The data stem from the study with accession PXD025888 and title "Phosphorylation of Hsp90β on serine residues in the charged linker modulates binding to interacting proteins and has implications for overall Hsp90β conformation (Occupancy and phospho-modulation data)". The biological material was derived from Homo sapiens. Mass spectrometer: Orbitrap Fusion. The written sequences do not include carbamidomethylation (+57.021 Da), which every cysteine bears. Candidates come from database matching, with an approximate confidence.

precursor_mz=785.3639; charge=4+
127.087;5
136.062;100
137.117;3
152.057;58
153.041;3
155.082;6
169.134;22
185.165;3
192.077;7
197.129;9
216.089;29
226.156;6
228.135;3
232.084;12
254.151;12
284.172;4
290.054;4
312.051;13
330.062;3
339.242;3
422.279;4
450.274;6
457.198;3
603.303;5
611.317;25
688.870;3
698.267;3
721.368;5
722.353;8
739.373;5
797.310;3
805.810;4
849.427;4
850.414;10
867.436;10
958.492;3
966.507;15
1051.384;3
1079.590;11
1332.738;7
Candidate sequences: unassigned